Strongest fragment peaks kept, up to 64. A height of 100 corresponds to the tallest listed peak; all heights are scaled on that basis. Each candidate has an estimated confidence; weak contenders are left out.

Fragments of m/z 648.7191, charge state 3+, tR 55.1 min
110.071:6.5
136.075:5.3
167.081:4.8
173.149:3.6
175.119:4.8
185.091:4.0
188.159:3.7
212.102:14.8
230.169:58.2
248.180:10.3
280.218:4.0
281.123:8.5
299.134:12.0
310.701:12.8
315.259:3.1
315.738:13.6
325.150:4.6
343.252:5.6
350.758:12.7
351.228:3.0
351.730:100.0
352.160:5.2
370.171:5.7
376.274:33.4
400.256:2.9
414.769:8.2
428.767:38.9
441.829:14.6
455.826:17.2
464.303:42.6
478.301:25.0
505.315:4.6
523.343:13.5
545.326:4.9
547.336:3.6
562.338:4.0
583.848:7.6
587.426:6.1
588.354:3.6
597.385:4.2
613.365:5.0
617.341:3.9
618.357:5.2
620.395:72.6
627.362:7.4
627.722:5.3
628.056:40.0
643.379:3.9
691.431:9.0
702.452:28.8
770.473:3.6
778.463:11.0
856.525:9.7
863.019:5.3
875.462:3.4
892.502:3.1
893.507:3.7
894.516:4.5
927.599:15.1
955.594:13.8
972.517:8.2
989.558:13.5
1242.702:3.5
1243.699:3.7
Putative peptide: (+229.16)-K(+229.16)DPGVPNSAPFK(+229.16), 99%
Calculated monoisotopic mass: 1943.1449 Da; Precursor mass error: -4.8 ppm; Explained intensity: 65%; Measured neutral mass: 1943.135 Da; Residues the ladder does not order: none
Fragment annotation: internal PN = 212.102, tag ion = 230.169, internal PNS-H2O = 281.123, internal PNS = 299.134, y3++ = 310.701, b2++ = 351.730, internal PNSA = 370.171, y1+ = 376.274, b3++ = 400.256, b4++ = 428.767, b5++ = 478.301, y2+ = 523.343, b7++ = 583.848, b1+ = 587.426, b8-H2O++ = 618.357, y3+ = 620.395, b8++ = 627.362, y4+ = 691.431, b2+ = 702.452, y5+ = 778.463, b4+ = 856.525, y6+ = 892.502, a5+ = 927.599, b5+ = 955.594, y7+ = 989.558, y10+ = 1242.702, y10+ isotope = 1243.699

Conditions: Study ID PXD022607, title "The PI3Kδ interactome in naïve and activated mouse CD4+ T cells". Material from Mus musculus was analysed. The sample: material: CD4+ T cell blasts; extract: streptavidin affinity purification; mixed: p110δ-AviTag vs control pull-down, unstimulated vs TCR-stimulated. The digestion used trypsin. Peptides were fragmented with HCD and the spectra were recorded on Q Exactive Plus.